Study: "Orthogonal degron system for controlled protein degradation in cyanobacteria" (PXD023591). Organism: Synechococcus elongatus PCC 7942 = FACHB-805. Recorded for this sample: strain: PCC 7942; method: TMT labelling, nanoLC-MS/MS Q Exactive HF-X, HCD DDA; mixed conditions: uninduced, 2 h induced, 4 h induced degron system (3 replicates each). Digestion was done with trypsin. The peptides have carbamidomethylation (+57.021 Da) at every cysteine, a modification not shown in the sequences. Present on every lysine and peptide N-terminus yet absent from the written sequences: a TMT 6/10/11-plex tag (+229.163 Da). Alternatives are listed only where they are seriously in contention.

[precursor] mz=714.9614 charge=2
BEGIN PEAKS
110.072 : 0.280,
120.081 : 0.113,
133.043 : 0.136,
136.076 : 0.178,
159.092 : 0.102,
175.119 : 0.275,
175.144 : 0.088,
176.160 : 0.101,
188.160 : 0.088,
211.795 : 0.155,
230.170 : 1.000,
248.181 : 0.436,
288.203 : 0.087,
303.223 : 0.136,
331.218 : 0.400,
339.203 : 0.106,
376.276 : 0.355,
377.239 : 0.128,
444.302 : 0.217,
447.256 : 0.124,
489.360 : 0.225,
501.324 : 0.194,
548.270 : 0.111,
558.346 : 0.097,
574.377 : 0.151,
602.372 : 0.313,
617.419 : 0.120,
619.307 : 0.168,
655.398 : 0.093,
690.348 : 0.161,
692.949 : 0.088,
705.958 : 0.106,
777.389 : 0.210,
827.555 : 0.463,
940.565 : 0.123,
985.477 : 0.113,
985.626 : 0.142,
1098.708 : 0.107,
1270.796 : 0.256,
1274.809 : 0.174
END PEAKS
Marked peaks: 230.170 [tag ion], 303.223 [a1], 331.218 [b1], 339.203 [internal PLQ], 376.276 [y1], 444.302 [b2], 489.360 [y2], 501.324 [b3], 574.377 [a4], 602.372 [b4], 617.419 [y3], 705.958 [parent-H2O++], 827.555 [y5], 940.565 [b7], 985.626 [y7], 1098.708 [y8]
Ranking:
  TLGTPLQLK: very high
Modified residues: only the fixed ones; Theoretical neutral mass: 1427.9117 Da; Order not fixed by the main ion series: P5-L6